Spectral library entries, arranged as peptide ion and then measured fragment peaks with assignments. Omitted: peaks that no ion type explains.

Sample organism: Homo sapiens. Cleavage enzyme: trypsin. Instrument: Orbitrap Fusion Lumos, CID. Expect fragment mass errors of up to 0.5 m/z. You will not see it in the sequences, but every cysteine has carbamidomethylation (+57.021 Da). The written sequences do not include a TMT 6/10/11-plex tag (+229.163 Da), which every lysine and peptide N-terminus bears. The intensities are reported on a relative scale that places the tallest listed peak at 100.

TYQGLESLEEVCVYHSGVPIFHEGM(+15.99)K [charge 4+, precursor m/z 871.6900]
423.75	15	y5^2
580.40	40	y3
581.38	16	y3 iso1
602.63	60	y8^2
669.74	28	y15^3
679.37	22	b4
709.45	33	y4
710.52	18	y4 iso1
724.10	58	y11^2
792.68	64	b5 or y12^2
921.62	21	b6
969.28	71	b23^3
1003.48	21	y15^2
1008.62	20	b7
1009.54	14	b7 iso1
1063.31	27	b16^2
1121.66	27	b8
1122.66	21	b8 iso1
1141.36	100	b18^2
1203.65	18	y8
ID confidence: 99%

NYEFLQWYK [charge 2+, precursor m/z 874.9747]
344.24	29	b1
376.28	100	y1
377.28	17	y1 iso1
507.35	25	b2
539.35	61	y2
540.33	23	y2 iso1
636.36	79	b3
637.36	35	b3 iso1
725.52	65	y3
783.44	56	b4
836.57	20	y4-NH3
853.52	54	y4
866.91	99	prec-NH3^2
896.47	42	b5
966.64	30	y5
996.65	20	a6
1024.61	56	b6
1113.73	35	y6
1210.67	19	b7
ID confidence: 99%

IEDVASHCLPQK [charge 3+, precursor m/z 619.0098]
301.26	5	y3^2
376.26	7	y1
491.37	14	b7^2
504.35	6	y2
506.33	5	y6^2
571.32	78	b8^2
587.42	23	b3
588.45	3	b3 iso1
601.40	100	y3
602.42	6	y3 iso1
627.80	9	b9^2
634.89	11	y9^2
686.45	2	b4
714.57	19	y4
757.46	7	b5
826.52	4	b6-H2O
844.53	11	b6
874.62	13	y5
981.60	4	b7
ID confidence: 99%

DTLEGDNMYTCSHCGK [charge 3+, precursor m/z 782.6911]
345.25	8	b1
365.73	16	y4^2
376.36	7	y1
409.29	9	y5^2
433.36	48	y2
446.24	5	b2
487.75	5	b7^2
489.29	17	y6^2
539.76	27	y7^2
553.24	28	b8^2
559.34	15	b3
593.41	100	y3
621.39	23	y8^2
685.32	13	b10^2
686.87	7	y9^2
688.47	30	b4
730.44	43	y4
734.97	11	y10-H2O^2
744.01	46	y10^2
745.49	7	b5
776.82	5	prec-H2O^3
799.54	5	y5-H2O
817.48	36	y5
829.90	21	y12^2
860.52	58	b6
868.52	18	b13-H2O^2
877.46	18	b13^2
894.42	7	y13^2
950.96	5	y14^2
957.48	27	b14^2 or b7-NH3
974.54	40	b7
977.49	32	y6
986.02	6	b15^2
1001.52	17	y15^2
1078.54	41	y7
1087.51	8	b8-H2O
1105.55	54	b8
1241.62	11	y8
1268.62	26	b9
1351.61	8	b10-H2O
1369.59	13	b10
1529.67	8	b11
1598.70	8	b12-H2O
1616.67	16	b12
ID confidence: 99%

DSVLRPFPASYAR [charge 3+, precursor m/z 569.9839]
175.12	7	y1
332.76	7	y6^2
345.26	24	b1
400.82	92	b5^2
432.24	6	b2
496.27	9	y4
503.39	5	a3
522.87	16	b7^2
531.36	41	b3
550.35	9	y5-NH3
564.00	25	prec-H2O^3
589.35	4	y10^2
606.89	8	b9^2
641.44	16	b10-H2O^2
644.43	25	b4
645.46	6	b4 iso1
650.43	46	b10^2
664.34	64	y6
665.27	8	y6 iso1
682.49	77	y12^2
722.91	9	b11-H2O^2
732.03	77	b11^2
758.56	7	b12-H2O^2
767.55	87	b12^2
783.51	25	b5-NH3
811.50	6	y7
908.51	100	y8
909.53	13	y8 iso1
1027.62	5	b7-NH3
ID confidence: 99%